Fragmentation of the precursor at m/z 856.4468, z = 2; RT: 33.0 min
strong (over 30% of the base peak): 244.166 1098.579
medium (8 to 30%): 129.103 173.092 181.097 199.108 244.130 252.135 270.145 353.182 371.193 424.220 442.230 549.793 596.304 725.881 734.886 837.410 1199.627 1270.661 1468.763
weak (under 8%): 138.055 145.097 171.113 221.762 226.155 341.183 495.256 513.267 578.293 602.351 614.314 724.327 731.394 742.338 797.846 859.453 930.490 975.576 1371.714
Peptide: TAAPTATPAAQESGTIPK
P(correct): 99%
Precursor mass error: +0.1 ppm
Intensity explained: 87%
Bond coverage: 11 of 17
From protein: Alkyldihydroxyacetonephosphate synthase, peroxisomal (AGPS, O00116)
Residues: 68-85
Taxon: Homo sapiens
Order not fixed by the main ion series: T1-A2, P8-A9, S13-I16, P17-K18
Assignments: 129.103 is y1-H2O | 145.097 is a2 | 171.113 is internal PT-CO | 173.092 is b2 | 181.097 is internal PT-H2O | 199.108 is internal PT | 226.155 is y2-H2O | 244.130 is b3 | 244.166 is y2 | 252.135 is internal APT-H2O | 270.145 is internal APT | 341.183 is b4 | 371.193 is internal PTAT | 424.220 is b5-H2O | 442.230 is b5 | 495.256 is b6-H2O | 513.267 is b6 | 549.793 is y11^2+ | 596.304 is b7-H2O | 602.351 is y6 | 614.314 is b7 | 725.881 is y15-H2O^2+ | 731.394 is y7 | 734.886 is y15^2+ | 859.453 is y8 | 930.490 is y9 | 1098.579 is y11 | 1199.627 is y12 | 1270.661 is y13 | 1371.714 is y14 | 1468.763 is y15

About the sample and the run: Organism: Homo sapiens. Experimental condition: material: kidney tissue; method: LC-MS/MS, Q Exactive HF. Peptide fragmentation: HCD.